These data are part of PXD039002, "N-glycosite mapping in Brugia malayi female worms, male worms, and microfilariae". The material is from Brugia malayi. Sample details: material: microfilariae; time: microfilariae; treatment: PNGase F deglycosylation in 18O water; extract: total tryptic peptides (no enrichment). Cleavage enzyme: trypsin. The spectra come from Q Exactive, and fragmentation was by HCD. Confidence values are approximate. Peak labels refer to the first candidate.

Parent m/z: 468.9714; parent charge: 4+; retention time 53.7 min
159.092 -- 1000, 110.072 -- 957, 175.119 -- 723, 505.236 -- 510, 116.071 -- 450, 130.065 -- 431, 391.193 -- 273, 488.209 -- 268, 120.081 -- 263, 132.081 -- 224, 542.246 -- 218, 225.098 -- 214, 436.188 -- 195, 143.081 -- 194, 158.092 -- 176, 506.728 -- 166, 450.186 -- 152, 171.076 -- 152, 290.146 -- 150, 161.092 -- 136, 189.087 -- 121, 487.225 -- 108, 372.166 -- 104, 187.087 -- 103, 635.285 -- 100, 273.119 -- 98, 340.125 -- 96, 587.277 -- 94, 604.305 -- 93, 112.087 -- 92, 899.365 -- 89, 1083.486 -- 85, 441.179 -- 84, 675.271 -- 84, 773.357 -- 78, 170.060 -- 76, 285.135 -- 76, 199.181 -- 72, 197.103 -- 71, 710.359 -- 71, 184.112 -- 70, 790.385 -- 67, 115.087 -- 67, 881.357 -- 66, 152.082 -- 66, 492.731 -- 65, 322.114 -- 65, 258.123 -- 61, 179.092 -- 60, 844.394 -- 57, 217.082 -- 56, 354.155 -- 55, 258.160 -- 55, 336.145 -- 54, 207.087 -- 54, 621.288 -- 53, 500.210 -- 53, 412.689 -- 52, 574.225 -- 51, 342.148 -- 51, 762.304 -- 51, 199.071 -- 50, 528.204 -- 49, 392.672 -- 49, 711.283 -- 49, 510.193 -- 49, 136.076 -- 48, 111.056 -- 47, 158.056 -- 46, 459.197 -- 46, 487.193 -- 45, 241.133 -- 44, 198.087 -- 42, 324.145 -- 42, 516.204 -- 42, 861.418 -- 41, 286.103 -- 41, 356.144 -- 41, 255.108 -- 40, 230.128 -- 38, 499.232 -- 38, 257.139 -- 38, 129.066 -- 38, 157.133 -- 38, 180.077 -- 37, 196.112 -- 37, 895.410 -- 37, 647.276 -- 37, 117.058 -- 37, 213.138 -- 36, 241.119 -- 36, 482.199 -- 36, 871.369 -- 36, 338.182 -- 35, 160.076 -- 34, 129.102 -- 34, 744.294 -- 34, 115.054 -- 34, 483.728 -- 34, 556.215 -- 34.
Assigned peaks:
| m/z | ion |
|---|---|
| 175.119 | y1 +R |
| 290.146 | y2 +D |
| 391.193 | y3 +T |
| 505.236 | y4 +N |
| 604.305 | y5 +V |
| 790.385 | y6 +W |
| 861.418 | y7 +A |
| 189.087 | b2 +ST |
| 528.204 | b5 +DSH |
| 675.271 | b6 +F |
| 762.304 | b7 +S |
| 899.365 | b8 +H |
| 450.186 | b8 2+ |
| 506.728 | b9 2+ +L |
| 1083.486 | b10 +A |
| 542.246 | b10 2+ |
| 635.285 | b11 2+ +W |
| 158.092 | y1-NH3 |
| 273.119 | y2-NH3 |
| 487.225 | y4-H2O |
| 488.209 | y4-NH3 |
| 587.277 | y5-NH3 |
| 773.357 | y6-NH3 |
| 844.394 | y7-NH3 |
| 171.076 | b2-H2O |
| 286.103 | b3-H2O |
| 510.193 | b5-H2O |
| 744.294 | b7-H2O |
| 881.357 | b8-H2O |
| 441.179 | b8-H2O 2+ |
| 161.092 | a2 |
| 500.210 | a5 |
| 647.276 | a6 |
| 871.369 | a8 |
| 197.103 | int. SH-CO |
| 199.071 | int. TD-H2O |
| 207.087 | int. SH-H2O |
| 217.082 | int. TD |
| 225.098 | int. SH |
| 230.128 | int. AW-CO |
| 257.139 | int. HF-CO |
| 258.123 | int. AW |
| 285.135 | int. HF |
| 322.114 | int. DSH-H2O |
| 338.182 | int. SHL |
| 340.125 | int. DSH |
| 354.155 | int. SHF-H2O |
| 372.166 | int. SHF |
| 459.197 | int. SHFS |
| 487.193 | int. DSHF |
| 110.072 | imm H |
| 112.087 | imm R-NH3 |
| 120.081 | imm F |
| 159.092 | imm W |
Likeliest peptide: STDSHFSHLAWVNTDR
Conf.: 99%
Could also be: nothing close
PTMs: none; Molecular formula: C81H117N25O27; Theoretical neutral mass: 1871.8551 Da; Intensity explained: 70%; Cleavages seen: 12 of 15; Peptide ends: one end was not made by the enzyme